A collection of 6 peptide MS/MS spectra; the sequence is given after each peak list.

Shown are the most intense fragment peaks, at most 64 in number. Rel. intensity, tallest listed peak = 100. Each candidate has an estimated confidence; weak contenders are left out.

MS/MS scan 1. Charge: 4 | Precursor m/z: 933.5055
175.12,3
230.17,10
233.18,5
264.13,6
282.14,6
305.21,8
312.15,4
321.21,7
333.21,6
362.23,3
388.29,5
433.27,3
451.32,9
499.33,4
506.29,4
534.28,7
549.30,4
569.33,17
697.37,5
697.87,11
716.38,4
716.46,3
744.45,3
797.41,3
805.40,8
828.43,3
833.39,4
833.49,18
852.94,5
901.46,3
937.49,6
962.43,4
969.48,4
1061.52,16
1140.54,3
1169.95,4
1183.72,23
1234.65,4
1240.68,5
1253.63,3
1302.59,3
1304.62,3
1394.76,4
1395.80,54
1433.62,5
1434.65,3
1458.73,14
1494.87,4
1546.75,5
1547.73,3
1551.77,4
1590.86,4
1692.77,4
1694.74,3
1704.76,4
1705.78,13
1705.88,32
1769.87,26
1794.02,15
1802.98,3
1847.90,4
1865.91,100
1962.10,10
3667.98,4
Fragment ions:
- y1, 451.32
- y3++, 499.33
- y5, 1183.72
- y7, 1395.80
- y8, 1494.87
- y11, 1794.02
- y13, 1962.10
- b1, 362.23
- b3, 534.28
- b8, 1458.73
- b11, 1769.87
- b13++, 969.48
- b6-CH4SO, 833.39
- b7-CH4SO, 962.43
- b10-CH4SO, 1590.86
- b11-CH4SO, 1705.88
- a3, 506.29
- internal PVD, 312.15
- internal K[+304.2071]PVD, 744.45
- cleaved tag, 305.21
Best hit: [+304.2071]-GGDM[+15.9949]SEEK[+304.2071]PVDPAPTTVPDGENK[+304.2071]K[+304.2071] [0.90]

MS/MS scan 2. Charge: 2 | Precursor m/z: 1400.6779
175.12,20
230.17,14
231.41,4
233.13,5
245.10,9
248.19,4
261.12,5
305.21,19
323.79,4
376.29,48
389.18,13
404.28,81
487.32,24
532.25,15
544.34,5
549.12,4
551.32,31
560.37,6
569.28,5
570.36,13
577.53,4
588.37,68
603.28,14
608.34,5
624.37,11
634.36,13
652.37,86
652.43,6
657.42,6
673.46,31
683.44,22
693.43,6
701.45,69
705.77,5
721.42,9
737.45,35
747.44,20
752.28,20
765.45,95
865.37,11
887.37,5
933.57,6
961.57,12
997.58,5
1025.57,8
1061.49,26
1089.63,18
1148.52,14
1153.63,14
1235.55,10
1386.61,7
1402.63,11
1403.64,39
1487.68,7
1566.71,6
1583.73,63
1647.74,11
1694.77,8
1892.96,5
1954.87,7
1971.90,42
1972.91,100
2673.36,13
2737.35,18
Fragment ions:
- y1, 175.12
- y5, 532.25
- y6, 603.28
- y7, 752.28
- y8, 865.37
- y10, 1061.49
- y11, 1148.52
- y12, 1235.55
- y14, 1403.64
- y16, 1647.74
- b1, 404.28
- b2, 551.32
- b3, 652.37
- b4, 765.45
- b6, 1025.57
- b7, 1153.63
- y14-NH3, 1386.61
- y16-CH4SO, 1583.73
- y19-CH4SO, 1971.90
- b2-CH4SO, 487.32
- b3-CH4SO, 588.37
- b3-H2O, 634.36
- b4-CH4SO, 701.45
- b4-H2O, 747.44
- b6-CH4SO, 961.57
- b7-CH4SO, 1089.63
- a1, 376.29
- a3, 624.37
- a4, 737.45
- a6, 997.58
- internal PY-CO, 233.13
- internal PM[+15.9949], 245.10
- internal PY, 261.12
- internal PYQ, 389.18
- cleaved tag, 305.21
Best hit: [+304.2071]-VM[+15.9949]TIPYQPM[+15.9949]PASSPVIC[+45.9877]AGGQDR [0.90]

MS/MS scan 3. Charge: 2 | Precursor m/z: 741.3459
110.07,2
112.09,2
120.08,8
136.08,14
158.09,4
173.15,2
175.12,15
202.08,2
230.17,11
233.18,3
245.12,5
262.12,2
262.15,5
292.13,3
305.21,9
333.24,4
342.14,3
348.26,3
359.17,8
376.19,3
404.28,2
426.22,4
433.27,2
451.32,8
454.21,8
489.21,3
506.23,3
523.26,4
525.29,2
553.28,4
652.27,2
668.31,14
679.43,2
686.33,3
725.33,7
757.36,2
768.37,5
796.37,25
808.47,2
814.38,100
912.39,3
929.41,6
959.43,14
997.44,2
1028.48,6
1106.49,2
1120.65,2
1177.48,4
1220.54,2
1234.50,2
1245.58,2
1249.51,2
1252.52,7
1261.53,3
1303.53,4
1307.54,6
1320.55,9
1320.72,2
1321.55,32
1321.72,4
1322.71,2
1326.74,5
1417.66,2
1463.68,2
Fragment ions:
- y1, 175.12
- y2, 262.15
- y3, 376.19
- y4, 523.26
- y5, 686.33
- y6, 757.36
- y7, 814.38
- y8, 929.41
- y9, 1028.48
- b1, 454.21
- b2, 553.28
- b3, 668.31
- b4, 725.33
- b5, 796.37
- b6, 959.43
- b7, 1106.49
- b8, 1220.54
- y1-NH3, 158.09
- y2-NH3, 245.12
- y3-NH3, 359.17
- y4-NH3, 506.23
- y8-NH3, 912.39
- a1, 426.22
- a2, 525.29
- a5, 768.37
- internal NS, 202.08
- internal FN, 262.12
- internal GAY, 292.13
- imm(R-NH3), 112.09
- imm(F), 120.08
- imm(Y), 136.08
- cleaved tag, 305.21
Best hit: [+304.2071]-C[+45.9877]VDGAYFNSR [0.90]

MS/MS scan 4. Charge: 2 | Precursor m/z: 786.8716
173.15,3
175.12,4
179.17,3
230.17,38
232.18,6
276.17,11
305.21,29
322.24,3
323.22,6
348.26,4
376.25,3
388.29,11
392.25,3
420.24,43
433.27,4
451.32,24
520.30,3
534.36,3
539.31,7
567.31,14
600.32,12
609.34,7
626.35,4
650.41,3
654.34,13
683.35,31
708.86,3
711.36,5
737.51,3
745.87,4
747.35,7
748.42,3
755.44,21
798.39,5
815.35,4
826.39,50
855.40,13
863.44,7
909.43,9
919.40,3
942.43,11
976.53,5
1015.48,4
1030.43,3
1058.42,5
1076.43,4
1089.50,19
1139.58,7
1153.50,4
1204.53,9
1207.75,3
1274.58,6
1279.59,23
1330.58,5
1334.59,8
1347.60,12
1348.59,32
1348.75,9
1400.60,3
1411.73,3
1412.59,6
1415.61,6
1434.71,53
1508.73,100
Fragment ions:
- y1, 451.32
- y2, 600.32
- y3, 747.35
- y5, 919.40
- y7, 1153.50
- b1, 420.24
- b2, 567.31
- b3, 654.34
- b4, 711.36
- b5, 826.39
- y3-CH4SO, 683.35
- y5-CH4SO, 855.40
- y6-CH4SO, 942.43
- y7-CH4SO, 1089.50
- b6-CH4SO, 909.43
- b7-CH4SO, 1058.42
- a1, 392.25
- a2, 539.31
- a3, 626.35
- cleaved tag, 305.21
Best hit: [+304.2071]-DFSGDM[+15.9949]C[+45.9877]K[+304.2071] [0.90]

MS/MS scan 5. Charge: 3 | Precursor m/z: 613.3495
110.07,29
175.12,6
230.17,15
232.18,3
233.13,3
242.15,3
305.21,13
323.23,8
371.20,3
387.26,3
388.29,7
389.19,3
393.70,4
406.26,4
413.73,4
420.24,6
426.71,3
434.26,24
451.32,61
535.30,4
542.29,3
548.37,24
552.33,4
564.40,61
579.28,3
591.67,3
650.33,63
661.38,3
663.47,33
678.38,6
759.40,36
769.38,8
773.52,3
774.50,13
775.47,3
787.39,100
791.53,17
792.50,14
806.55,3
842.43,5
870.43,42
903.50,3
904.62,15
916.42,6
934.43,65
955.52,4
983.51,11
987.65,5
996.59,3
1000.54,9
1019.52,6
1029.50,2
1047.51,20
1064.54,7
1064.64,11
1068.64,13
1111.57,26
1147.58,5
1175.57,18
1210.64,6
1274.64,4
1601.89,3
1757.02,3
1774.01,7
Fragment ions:
- y1, 451.32
- y2, 564.40
- y3, 663.47
- y4, 791.53
- y5, 904.62
- b1, 434.26
- b2, 535.30
- b3, 650.33
- b4, 787.39
- b5, 934.43
- b6, 1047.51
- b7, 1175.57
- b8, 1274.64
- y4-H2O, 773.52
- y4-NH3, 774.50
- y6-CH4SO, 987.65
- b4-H2O, 769.38
- b5-CH4SO, 870.43
- b5-H2O, 916.42
- b6-CH4SO, 983.51
- b6-H2O, 1029.50
- b7-CH4SO, 1111.57
- b7-H2O++, 579.28
- b8-CH4SO, 1210.64
- a1, 406.26
- a4, 759.40
- a6, 1019.52
- a7, 1147.58
- internal LQ, 242.15
- internal M[+15.9949]LQ, 389.19
- imm(H), 110.07
- cleaved tag, 305.21
Best hit: [+304.2071]-ETDHM[+15.9949]LQVLK[+304.2071] [0.99]

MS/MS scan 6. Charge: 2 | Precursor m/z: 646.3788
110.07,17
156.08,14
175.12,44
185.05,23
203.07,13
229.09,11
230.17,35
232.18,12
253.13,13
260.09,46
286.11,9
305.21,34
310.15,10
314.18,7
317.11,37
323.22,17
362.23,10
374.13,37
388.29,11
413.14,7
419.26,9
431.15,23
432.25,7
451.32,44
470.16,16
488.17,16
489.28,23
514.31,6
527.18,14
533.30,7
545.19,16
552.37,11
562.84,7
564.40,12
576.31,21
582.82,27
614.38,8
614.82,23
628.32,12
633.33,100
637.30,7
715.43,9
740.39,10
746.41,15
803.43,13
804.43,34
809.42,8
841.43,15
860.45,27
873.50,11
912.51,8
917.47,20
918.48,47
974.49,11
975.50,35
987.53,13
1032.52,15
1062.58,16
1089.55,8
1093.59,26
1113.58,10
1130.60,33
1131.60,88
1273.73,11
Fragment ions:
- y1, 451.32
- y2, 552.37
- y3, 715.43
- y5, 873.50
- b1, 362.23
- b2, 419.26
- b5, 740.39
- b6, 841.43
- y6-H2O, 912.51
- cleaved tag, 305.21
Best hit: [+304.2071]-GGGTYTK[+304.2071] [0.90]

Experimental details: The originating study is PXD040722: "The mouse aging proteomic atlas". Sample species: Mus musculus. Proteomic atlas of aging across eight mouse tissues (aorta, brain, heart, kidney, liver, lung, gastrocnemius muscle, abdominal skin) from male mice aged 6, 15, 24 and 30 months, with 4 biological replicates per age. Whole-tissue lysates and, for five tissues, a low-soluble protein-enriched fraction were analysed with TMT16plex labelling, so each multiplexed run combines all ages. Cleavage enzyme: trypsin. The mass spectrometer was Orbitrap Fusion Lumos.